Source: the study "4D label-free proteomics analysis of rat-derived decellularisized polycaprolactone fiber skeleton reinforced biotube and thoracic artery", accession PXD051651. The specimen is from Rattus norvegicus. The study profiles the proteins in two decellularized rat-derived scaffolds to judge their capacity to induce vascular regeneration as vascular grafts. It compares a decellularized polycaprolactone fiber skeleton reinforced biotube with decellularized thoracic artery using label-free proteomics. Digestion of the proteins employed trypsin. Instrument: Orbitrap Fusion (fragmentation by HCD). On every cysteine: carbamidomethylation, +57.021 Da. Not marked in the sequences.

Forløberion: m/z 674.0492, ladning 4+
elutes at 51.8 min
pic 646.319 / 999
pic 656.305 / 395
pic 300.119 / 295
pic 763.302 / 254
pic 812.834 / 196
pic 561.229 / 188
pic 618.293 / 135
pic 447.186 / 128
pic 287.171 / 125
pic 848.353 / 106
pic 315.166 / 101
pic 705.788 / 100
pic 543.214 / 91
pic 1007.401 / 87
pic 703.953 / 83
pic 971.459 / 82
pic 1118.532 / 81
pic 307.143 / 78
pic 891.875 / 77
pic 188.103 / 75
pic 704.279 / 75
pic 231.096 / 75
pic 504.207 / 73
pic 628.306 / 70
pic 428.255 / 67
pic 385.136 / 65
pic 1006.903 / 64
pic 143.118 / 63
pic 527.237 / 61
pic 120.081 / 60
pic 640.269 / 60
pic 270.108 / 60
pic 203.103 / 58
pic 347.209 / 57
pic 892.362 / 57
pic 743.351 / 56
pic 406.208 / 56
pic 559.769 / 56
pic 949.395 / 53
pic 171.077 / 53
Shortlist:
1. GSGIIVGPDDSAVDMDECKEPDVCK - 0.99
Formula: C109H177N29O44S3; Monoisotopic mass: 2692.1666 Da; Precursor mass error: +0.4 ppm; Intensity explained: 37%; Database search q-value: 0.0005; From protein: Fibrillin-1 (Fbn1, A6HPX0)
Fragment annotation:
* 270.11 = internal GPD
* 287.17 = a4
* 307.14 = y2
* 315.17 = b4
* 385.14 = internal GPDD
* 406.21 = y3
* 428.26 = b5
* 504.21 = y4-NH3
* 618.29 = y5
* 640.27 = y10^2+
* 703.95 = y18^3+
* 705.79 = y11^2+
* 763.30 = y12^2+
* 812.83 = y13^2+
* 848.35 = y14^2+
* 891.88 = y15^2+
* 949.40 = y16^2+
* 1006.90 = y17^2+
* 1007.40 = y17^2+ iso1